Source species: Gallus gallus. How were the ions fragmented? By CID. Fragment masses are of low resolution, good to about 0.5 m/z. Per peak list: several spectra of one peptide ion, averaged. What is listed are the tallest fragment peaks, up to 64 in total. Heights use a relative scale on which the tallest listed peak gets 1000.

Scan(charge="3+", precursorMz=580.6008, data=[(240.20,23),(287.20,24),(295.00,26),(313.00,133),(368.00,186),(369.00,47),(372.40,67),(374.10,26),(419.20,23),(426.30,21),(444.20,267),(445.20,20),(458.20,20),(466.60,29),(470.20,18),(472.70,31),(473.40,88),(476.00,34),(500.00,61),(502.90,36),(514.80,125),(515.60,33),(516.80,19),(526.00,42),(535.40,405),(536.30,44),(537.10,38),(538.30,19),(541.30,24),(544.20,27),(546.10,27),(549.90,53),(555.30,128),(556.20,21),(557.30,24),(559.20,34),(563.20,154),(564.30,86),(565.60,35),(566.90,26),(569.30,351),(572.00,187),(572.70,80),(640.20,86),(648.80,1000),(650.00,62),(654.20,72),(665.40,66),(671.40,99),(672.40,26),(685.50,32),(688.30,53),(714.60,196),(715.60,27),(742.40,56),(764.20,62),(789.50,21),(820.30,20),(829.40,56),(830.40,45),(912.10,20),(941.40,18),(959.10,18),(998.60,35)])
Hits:
* E(pyro)SNMQVASFVYSHMK	0.99
Modifications: cyclisation to pyroglutamate on E1 | Calculated mass: 1738.7807 Da | Bond coverage: 7 of 14
Fragment assignments:
m/z 313.00: b3
m/z 444.20: b4
m/z 445.20: b4 iso1
m/z 500.00: y8++
m/z 514.80: y13+++
m/z 535.40: y9++
m/z 555.30: b5-NH3
m/z 556.20: b5-NH3 iso1
m/z 640.20: y11-H2O++ or y11-NH3++
m/z 648.80: y11++
m/z 665.40: y5
m/z 671.40: b6
m/z 672.40: b6 iso1
m/z 714.60: y12++
m/z 742.40: b7
m/z 829.40: b8
m/z 998.60: y8